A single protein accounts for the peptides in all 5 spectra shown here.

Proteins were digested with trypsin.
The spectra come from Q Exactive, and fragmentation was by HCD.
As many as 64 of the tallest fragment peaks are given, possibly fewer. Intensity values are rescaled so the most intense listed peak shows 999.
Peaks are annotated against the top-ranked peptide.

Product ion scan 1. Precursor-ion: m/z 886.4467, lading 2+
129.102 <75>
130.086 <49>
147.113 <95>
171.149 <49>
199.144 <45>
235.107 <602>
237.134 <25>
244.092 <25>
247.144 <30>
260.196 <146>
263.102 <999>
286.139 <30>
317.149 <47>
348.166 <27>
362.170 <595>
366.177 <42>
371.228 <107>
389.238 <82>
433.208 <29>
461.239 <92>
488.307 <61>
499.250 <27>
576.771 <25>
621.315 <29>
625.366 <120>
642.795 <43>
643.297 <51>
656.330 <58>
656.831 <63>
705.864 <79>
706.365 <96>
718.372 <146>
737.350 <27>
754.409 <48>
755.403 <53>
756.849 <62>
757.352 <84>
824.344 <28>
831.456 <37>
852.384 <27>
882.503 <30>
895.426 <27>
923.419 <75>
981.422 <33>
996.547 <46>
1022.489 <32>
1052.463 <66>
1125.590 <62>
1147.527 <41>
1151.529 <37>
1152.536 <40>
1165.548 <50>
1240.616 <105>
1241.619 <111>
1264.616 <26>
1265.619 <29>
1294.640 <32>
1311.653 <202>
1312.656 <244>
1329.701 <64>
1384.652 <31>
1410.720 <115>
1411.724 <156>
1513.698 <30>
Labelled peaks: 147.113 -> y1+, 260.196 -> y2+, 389.238 -> y3+, 488.307 -> y4+, 625.366 -> y5+, 754.409 -> y6+, 882.503 -> y7+, 996.547 -> y8+, 1125.590 -> y9+, 1240.616 -> y10+, 1311.653 -> y11+, 656.330 -> y11++, 1410.720 -> y12+, 705.864 -> y12++, 755.403 -> y13++, 263.102 -> b2+, 362.170 -> b3+, 461.239 -> b4+, 1147.527 -> b10+, 642.795 -> b11++, 756.849 -> b13++, 129.102 -> y1-H2O+, 130.086 -> y1-NH3+, 371.228 -> y3-H2O+, 235.107 -> a2+, 171.149 -> int. VV-CO, 199.144 -> int. VV, 237.134 -> int. HV, 244.092 -> int. EN, 247.144 -> int. FV, 286.139 -> int. VAD, 348.166 -> int. EHV-H2O, 366.177 -> int. EHV, 643.297 -> b11++ M+1, 656.831 -> y11++ M+1, 706.365 -> y12++ M+1, 757.352 -> b13++ M+1, 1241.619 -> y10+ M+1, 1312.656 -> y11+ M+1, 1411.724 -> y12+ M+1
Possible peptides:
  DFVVADENKEHVEIK [99%]

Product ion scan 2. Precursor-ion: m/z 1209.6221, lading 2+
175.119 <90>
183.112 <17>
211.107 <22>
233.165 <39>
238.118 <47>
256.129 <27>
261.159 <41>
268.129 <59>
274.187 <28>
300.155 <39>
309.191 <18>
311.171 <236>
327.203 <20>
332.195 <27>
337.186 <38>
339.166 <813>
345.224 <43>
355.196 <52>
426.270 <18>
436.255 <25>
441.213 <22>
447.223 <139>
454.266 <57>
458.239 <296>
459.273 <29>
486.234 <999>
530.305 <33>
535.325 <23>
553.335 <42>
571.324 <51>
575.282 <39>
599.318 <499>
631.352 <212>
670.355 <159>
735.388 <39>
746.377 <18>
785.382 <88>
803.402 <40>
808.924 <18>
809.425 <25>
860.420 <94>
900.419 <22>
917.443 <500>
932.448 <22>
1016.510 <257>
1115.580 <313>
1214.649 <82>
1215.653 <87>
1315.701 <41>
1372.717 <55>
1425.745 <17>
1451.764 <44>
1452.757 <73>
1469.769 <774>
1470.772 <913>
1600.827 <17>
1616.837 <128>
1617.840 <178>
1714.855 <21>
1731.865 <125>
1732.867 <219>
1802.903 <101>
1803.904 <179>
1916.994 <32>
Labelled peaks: 175.119 -> y1+, 274.187 -> y2+, 345.224 -> y3+, 530.305 -> y5+, 631.352 -> y6+, 746.377 -> y7+, 803.402 -> y8+, 860.420 -> y9+, 917.443 -> y10+, 1016.510 -> y11+, 1115.580 -> y12+, 1214.649 -> y13+, 1315.701 -> y14+, 1372.717 -> y15+, 1469.769 -> y16+, 735.388 -> y16++, 1616.837 -> y17+, 808.924 -> y17++, 1731.865 -> y18+, 1802.903 -> y19+, 900.419 -> y10-NH3+, 1451.764 -> y16-H2O+, 211.107 -> b2-NH3+, 268.129 -> b3-NH3+, 339.166 -> b4-NH3+, 486.234 -> b5-NH3+, 599.318 -> b6-NH3+, 670.355 -> b7-NH3+, 785.382 -> b8-NH3+, 932.448 -> b9-NH3+, 233.165 -> int. FL-CO, 238.118 -> int. PGT-H2O, 256.129 -> int. PGT, 261.159 -> int. FL, 300.155 -> int. LAD, 332.195 -> int. AFL, 355.196 -> int. PGTV, 447.223 -> int. FLAD, 454.266 -> int. PGTVV, 553.335 -> int. PGTVVV, 809.425 -> y17++ M+1, 1215.653 -> y13+ M+1, 1452.757 -> y16-H2O+ M+1, 1470.772 -> y16+ M+1, 1617.840 -> y17+ M+1, 1732.867 -> y18+ M+1, 1803.904 -> y19+ M+1
Possible peptides:
  QVGAFLADFPGTVVVGGGDTANAVR [99%]

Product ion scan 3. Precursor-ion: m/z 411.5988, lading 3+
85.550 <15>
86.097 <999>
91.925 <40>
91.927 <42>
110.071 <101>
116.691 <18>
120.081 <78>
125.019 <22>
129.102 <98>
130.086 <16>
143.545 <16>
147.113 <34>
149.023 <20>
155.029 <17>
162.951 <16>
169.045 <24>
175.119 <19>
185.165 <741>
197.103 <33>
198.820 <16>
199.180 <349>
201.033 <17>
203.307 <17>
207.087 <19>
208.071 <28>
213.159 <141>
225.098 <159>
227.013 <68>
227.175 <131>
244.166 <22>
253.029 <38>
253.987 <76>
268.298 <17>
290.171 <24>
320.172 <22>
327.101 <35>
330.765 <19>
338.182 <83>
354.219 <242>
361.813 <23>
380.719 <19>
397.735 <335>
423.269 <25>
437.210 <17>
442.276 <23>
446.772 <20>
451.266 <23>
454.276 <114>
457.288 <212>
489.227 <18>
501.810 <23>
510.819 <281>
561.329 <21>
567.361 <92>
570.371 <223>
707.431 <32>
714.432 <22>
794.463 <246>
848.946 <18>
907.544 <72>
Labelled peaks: 147.113 -> y1+, 244.166 -> y2+, 457.288 -> y4+, 570.371 -> y5+, 707.431 -> y6+, 354.219 -> y6++, 794.463 -> y7+, 397.735 -> y7++, 907.544 -> y8+, 454.276 -> y8++, 510.819 -> y9++, 567.361 -> y10++, 213.159 -> b2+, 129.102 -> y1-H2O+, 130.086 -> y1-NH3+, 501.810 -> y9-H2O++, 185.165 -> a2+, 197.103 -> int. SH-CO, 199.180 -> int. IL-CO, 207.087 -> int. SH-H2O, 225.098 -> int. SH, 227.175 -> int. IL, 320.172 -> int. ISH-H2O, 338.182 -> int. ISH, 451.266 -> int. LISH, 86.097 -> Imm-L/I, 110.071 -> Imm-H
Possible peptides:
  VILISHLGRPK [99%]

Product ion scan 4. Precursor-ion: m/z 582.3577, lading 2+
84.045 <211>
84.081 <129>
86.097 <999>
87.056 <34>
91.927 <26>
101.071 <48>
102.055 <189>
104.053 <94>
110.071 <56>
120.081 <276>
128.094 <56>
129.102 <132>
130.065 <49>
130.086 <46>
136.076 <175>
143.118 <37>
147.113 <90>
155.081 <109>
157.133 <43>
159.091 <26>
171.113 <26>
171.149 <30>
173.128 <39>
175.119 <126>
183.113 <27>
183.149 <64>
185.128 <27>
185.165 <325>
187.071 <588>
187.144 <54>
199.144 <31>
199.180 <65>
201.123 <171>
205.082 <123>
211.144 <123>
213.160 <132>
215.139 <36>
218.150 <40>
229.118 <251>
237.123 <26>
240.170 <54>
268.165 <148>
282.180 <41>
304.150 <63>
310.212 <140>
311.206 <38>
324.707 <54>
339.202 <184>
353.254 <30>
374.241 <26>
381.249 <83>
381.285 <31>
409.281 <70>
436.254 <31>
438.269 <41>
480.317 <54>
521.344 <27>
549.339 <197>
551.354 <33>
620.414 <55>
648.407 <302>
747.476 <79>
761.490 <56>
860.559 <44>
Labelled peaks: 205.082 -> y2+, 304.150 -> y3+, 213.160 -> b2+, 310.212 -> b3+, 480.317 -> b5+, 551.354 -> b6+, 648.407 -> b7+, 761.490 -> b8+, 860.559 -> b9+, 187.071 -> y2-H2O+, 185.165 -> a2+, 620.414 -> a7+, 143.118 -> int. GI-CO, 155.081 -> int. PG, 157.133 -> int. IA-CO, 171.113 -> int. GI, 171.149 -> int. VV-CO, 183.149 -> int. LP-CO, 185.128 -> int. IA, 199.144 -> int. VV, 201.123 -> int. VE-CO, 211.144 -> int. LP, 229.118 -> int. VE, 268.165 -> int. LPG, 282.180 -> int. IAP, 339.202 -> int. PGIA, 381.249 -> int. LPGI, 409.281 -> int. PLVV, 436.254 -> int. PGIAP, 549.339 -> int. PGIAPL, 84.045 -> Imm-E-H2O, 86.097 -> Imm-L/I, 102.055 -> Imm-E
Possible peptides:
  VLPGIAPLVVEG [99%]

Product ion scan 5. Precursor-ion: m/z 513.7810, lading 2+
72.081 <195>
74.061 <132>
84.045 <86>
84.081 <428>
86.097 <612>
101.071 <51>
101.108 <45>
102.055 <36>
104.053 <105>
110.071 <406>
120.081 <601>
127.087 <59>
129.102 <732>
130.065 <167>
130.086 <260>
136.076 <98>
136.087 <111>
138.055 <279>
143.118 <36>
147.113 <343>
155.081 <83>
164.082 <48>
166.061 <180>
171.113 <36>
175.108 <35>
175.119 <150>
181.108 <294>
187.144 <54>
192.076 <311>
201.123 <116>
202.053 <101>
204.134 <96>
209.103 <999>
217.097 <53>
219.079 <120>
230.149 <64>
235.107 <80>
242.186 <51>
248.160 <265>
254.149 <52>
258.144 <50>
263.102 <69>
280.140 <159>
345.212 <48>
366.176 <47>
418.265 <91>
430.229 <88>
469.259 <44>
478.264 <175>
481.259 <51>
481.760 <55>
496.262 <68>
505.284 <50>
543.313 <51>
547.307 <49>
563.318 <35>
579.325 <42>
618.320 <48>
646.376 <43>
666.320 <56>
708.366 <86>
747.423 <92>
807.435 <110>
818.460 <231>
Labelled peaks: 147.113 -> y1+, 248.160 -> y2+, 418.265 -> y4+, 547.307 -> y5+, 646.376 -> y6+, 747.423 -> y7+, 818.460 -> y8+, 478.264 -> y9++, 209.103 -> b2+, 280.140 -> b3+, 666.320 -> b7+, 129.102 -> y1-H2O+, 130.086 -> y1-NH3+, 230.149 -> y2-H2O+, 469.259 -> y9-H2O++, 181.108 -> a2+, 143.118 -> int. GI-CO, 171.113 -> int. GI, 201.123 -> int. TV, 72.081 -> Imm-V, 74.061 -> Imm-T, 84.045 -> Imm-E-H2O, 84.081 -> Imm-K-NH3, 86.097 -> Imm-L/I, 101.108 -> Imm-K, 102.055 -> Imm-E, 110.071 -> Imm-H
Possible peptides:
  AHATVEGITK [99%]

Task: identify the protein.
Phosphoglycerate kinase (pgk, B5Y8I0, Coprothermobacter proteolyticus).

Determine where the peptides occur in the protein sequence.
VILISHLGRPK (55-65), AHATVEGITK (153-162), DFVVADENKEHVEIK (266-280), QVGAFLADFPGTVVVGGGDTANAVR (332-356), VLPGIAPLVVEG (382-393).

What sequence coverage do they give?
Sequence coverage is 19% (73 of 393 residues).